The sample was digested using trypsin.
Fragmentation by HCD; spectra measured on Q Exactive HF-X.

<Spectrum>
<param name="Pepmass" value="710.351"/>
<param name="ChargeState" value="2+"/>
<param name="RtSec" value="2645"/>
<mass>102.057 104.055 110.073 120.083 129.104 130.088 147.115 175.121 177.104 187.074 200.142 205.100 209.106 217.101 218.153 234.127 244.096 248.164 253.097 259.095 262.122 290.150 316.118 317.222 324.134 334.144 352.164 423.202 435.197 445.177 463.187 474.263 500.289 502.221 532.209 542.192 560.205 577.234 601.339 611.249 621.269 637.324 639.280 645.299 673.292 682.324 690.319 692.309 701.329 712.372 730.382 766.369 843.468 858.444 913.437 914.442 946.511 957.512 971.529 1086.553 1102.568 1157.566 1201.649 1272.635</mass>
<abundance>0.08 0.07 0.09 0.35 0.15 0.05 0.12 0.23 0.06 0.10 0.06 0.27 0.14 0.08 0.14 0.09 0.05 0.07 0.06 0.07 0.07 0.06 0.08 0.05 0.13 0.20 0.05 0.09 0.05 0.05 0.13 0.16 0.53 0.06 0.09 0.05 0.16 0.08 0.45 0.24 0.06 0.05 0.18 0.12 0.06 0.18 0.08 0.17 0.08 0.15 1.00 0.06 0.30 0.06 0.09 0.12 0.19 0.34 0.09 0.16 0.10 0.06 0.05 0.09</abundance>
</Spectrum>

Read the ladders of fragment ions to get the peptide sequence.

The precursor m/z of 710.351 at charge 2+ translates to a neutral mass of 1418.687 Da.

y-ion ladder, read starting at the C-terminus, from H2O plus a proton (19.018):
y1 175.121: +156.103 = R
y2 290.150: +115.029 = D
y4 500.289: +210.139 = maybe L/I + P; order not shown
y5 601.339: +101.050 = T
y6 730.382: +129.043 = E
y7 843.468: +113.086 = L/I
y8 957.512: +114.044 = N
y9 1086.553: +129.041 = E
Final y -> MH+: 333.14 = maybe F + W; order not shown

b ladder, starting at 1.007 for a proton, read from the N-terminus:
b2 205.100: +204.093 = maybe F + G; order not shown
b3 334.144: +129.044 = E
b4 463.187: +129.043 = E
b5 577.234: +114.047 = N
b6 690.319: +113.085 = L/I

What the steps support is [gap 204.093]EENLET[gap 210.139]DR; they leave the rest open. Each L may be isoleucine.

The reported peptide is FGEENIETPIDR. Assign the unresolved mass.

The gap of 204.093 is FG, calculated 204.090.
The gap of 210.139 is PI, calculated 210.137.
The whole peptide comes to 1418.668 Da, against 1418.687 measured.

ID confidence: 0.99
Peaks accounted for:
immonium E: 102.057
immonium F: 120.083
y1: 175.121
a2: 177.104
int. GE: 187.074
b2: 205.100
int. EN: 244.096
int. EE: 259.095
y2: 290.150
int. GEE: 316.118
b3: 334.144
b4-H2O: 445.177
b4: 463.187
y4: 500.289
b5-NH3: 560.205
b5: 577.234
y5: 601.339
b6-NH3: 673.292
b6: 690.319
y6-H2O: 712.372
y6: 730.382
y7: 843.468
y8: 957.512
y9: 1086.553